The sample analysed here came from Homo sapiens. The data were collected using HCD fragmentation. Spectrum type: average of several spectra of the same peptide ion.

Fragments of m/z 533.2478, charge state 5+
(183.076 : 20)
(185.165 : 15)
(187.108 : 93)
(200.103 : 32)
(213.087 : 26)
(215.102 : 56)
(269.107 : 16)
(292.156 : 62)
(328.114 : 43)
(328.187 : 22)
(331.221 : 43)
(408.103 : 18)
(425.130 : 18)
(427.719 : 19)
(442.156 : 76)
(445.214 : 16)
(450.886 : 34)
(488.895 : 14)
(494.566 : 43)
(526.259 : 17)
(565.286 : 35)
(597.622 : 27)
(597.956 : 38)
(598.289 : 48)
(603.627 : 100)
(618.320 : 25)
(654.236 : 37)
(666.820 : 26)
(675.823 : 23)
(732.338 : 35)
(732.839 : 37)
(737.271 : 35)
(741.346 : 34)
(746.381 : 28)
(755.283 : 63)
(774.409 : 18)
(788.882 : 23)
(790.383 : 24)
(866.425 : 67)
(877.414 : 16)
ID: NPDDPDTVDVIMHMLDRDHDRR
Match confidence: 90%
Mods: none; Monoisotopic mass: 2661.2024 Da; Explained intensity: 74%; Bonds covered: 10 of 21; Organism: Homo sapiens; Stretches of unproven order: N1-D4, P5-D6, V10-I11, H13-D16, R17-D18, H19-D20
Fragment assignments:
* 603.627 = y14+++
* 187.108 = int VD-CO
* 442.156 = b4+
* 755.283 = b7+
* 292.156 = y4++
* 215.102 = int VD
* 598.289 = y9-H2O++
* 494.566 = y11+++
* 331.221 = y2+
* 328.114 = int PDD
* 732.839 = y11-NH3++
* 654.236 = b6+
* 737.271 = b7-H2O+
* 565.286 = y13+++
* 732.338 = y11-H2O++
* 741.346 = y11++
* 450.886 = y10+++
* 666.820 = y10-H2O++
* 213.087 = int PD
* 788.882 = y12-H2O++
* 675.823 = y10++
* 328.187 = int DVI
* 427.719 = y6++
* 425.130 = b4-NH3+
* 269.107 = int MH